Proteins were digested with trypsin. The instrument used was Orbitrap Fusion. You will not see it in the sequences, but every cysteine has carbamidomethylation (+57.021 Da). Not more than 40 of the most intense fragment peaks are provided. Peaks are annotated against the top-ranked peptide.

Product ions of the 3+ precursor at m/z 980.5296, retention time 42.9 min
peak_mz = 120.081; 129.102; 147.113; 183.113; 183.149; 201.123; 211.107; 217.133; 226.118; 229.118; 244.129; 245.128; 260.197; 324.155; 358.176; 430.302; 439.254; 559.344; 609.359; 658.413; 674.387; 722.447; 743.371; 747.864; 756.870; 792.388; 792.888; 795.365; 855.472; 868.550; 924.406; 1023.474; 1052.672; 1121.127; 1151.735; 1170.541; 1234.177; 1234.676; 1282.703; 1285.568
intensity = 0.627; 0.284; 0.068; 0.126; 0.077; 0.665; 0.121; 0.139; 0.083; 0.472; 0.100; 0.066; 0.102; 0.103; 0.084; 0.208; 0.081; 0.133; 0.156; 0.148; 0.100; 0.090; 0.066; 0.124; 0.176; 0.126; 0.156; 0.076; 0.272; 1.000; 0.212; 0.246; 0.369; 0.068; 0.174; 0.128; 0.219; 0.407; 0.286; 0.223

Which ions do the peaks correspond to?
y1 +K (147.113) | y2 +I (260.197) | y4 +GL (430.302) | y5 +E (559.344) | y6 +V (658.413) | y8 +PI (868.550) | y10 +AL (1052.672) | y11 +V (1151.735) | y20(2+) (1121.127) | y22(2+) +PE (1234.177) | y23(2+) +P (1282.703) | y23(3+) (855.472) | b2 +EV (229.118) | b10 (1170.541) | y1-H2O (129.102) | b2-H2O (211.107) | b3-H2O (358.176) | a2 (201.123) | internal-FP-CO (217.133) | internal-DK (244.129) | internal-FP (245.128) | internal-PPE (324.155) | internal-PIVE (439.254) | internal-PIVEGL (609.359) | imm. F (120.081) | y22(2+)+i (1234.676)

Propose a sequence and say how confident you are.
{"EVFPPETNQQEVFDKVALPIVEGLIK": "almost certain"}